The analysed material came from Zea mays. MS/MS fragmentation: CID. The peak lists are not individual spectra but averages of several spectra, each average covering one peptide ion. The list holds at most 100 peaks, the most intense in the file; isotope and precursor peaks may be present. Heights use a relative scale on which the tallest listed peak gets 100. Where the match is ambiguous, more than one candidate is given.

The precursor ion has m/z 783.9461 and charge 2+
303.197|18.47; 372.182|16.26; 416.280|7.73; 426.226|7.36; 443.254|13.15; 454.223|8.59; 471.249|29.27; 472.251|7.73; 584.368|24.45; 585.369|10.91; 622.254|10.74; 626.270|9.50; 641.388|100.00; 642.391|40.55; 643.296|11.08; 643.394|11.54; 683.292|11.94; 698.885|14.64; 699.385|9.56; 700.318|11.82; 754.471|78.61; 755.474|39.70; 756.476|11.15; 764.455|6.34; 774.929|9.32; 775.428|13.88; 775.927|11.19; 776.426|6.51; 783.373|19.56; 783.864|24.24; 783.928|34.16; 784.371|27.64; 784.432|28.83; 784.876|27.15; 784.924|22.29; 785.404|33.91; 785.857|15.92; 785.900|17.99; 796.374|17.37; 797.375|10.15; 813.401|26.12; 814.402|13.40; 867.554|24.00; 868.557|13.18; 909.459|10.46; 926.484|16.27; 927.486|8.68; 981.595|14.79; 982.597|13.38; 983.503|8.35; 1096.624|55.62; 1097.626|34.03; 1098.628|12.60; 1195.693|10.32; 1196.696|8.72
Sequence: AVSNVN(+0.98)NIIGPAIVGK (confidence 0.95)
Modifications: deamidation on N6 | Calculated mass: 1565.8777 Da | Share of listed intensity explained: 84% | Cleavages seen: 10 of 15 | Protein match: Enolase 1 (ENO1, P26301) | Protein's organism: Zea mays | Residues whose order the peaks leave open: A1-V2, S3-N4, P11-A12, V14-K16
Matched peaks:
* 303.20 = y3
* 372.18 = b4
* 416.28 = y4
* 443.25 = a5
* 454.22 = b5-NH3
* 471.25 = b5
* 472.25 = b5 isotope
* 584.37 = y6
* 585.37 = y6 isotope
* 641.39 = y7
* 642.39 = y7 isotope
* 643.39 = y7 2nd isotope
* 683.29 = b7-NH3
* 698.89 = y14++
* 699.39 = y14++ isotope
* 700.32 = b7
* 754.47 = y8
* 755.47 = y8 isotope
* 756.48 = y8 2nd isotope
* 774.93 = prec-H2O++
* 775.43 = prec-NH3++
* 775.93 = prec-NH3++ isotope
* 776.43 = prec-NH3++ 2nd isotope
* 783.93 = prec++
* 784.43 = prec++ isotope
* 784.92 = prec++ 2nd isotope
* 785.40 = a8
* 796.37 = b8-NH3
* 797.38 = b8-NH3 isotope
* 813.40 = b8
* 814.40 = b8 isotope
* 867.55 = y9
* 868.56 = y9 isotope
* 909.46 = b9-NH3
* 926.48 = b9
* 927.49 = b9 isotope
* 981.60 = y10
* 982.60 = y10 isotope
* 983.50 = b10
* 1096.62 = y11
* 1097.63 = y11 isotope
* 1098.63 = y11 2nd isotope
* 1195.69 = y12
* 1196.70 = y12 isotope